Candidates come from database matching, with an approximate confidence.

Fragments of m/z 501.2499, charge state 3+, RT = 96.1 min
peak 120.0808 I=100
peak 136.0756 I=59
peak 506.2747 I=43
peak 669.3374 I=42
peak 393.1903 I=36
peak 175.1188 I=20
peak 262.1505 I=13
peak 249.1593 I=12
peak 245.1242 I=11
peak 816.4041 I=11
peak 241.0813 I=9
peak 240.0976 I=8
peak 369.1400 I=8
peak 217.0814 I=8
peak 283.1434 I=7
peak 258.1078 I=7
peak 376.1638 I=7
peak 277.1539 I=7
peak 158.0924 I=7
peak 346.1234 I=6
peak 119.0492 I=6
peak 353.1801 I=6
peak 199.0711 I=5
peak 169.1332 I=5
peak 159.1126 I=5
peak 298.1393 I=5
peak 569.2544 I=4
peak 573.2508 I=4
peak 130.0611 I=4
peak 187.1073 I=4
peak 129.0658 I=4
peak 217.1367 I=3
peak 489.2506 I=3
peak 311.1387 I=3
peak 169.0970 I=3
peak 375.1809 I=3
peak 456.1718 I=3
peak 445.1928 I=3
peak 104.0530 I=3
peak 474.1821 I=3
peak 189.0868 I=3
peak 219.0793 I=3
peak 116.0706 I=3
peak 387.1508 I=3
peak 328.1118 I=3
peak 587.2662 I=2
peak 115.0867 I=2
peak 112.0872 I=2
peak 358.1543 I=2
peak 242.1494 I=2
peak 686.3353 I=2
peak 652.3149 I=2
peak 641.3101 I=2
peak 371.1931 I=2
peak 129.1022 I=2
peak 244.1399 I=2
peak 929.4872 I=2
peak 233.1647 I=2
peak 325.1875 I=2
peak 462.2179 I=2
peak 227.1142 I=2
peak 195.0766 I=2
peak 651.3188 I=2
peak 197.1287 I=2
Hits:
1. VSEEQLFYLMSR, probability 99%
Mods: none
Error: -0.3 ppm
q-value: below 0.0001
Protein's organism: Priestia megaterium
Observed mass: 1500.728 Da
Order taken from the database: V1-S2
Peak assignments: y1 175.1188, y2 262.1505, y3 393.1903, y4 506.2747, y5 669.3374, y6 816.4041, y7 929.4872, b2 187.1073, b4 445.1928, b5 573.2508, b6 686.3353, y1-NH3 158.0924, y2-H2O 244.1399, y2-NH3 245.1242, y3-H2O 375.1809, y3-NH3 376.1638, y4-NH3 489.2506, y5-NH3 652.3149, b2-H2O 169.0970, b3-H2O 298.1393, a2 159.1126, internal-SE-CO 189.0868, internal-SE-H2O 199.0711, internal-SE 217.0814, internal-MS 219.0793, internal-EQ-H2O 240.0976, internal-QL 242.1494, internal-YL-CO 249.1593, internal-EQ 258.1078, internal-YL 277.1539, internal-FY-CO 283.1434, internal-FY 311.1387, internal-SEE-H2O 328.1118, internal-SEE 346.1234, internal-EQL-H2O 353.1801, internal-EEQ-H2O 369.1400, internal-EQL 371.1931, internal-EEQ 387.1508, internal-SEEQ 474.1821, imm M 104.0530, imm R-NH3 112.0872, imm F 120.0808, imm Y 136.0756

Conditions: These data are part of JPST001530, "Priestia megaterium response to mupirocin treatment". The sample analysed here came from Priestia megaterium NBRC 15308 = ATCC 14581. Recorded for this sample: strain: NBRC 15308 (ATCC 14581). Cleaved with trypsin. What were the spectra measured on? Q Exactive.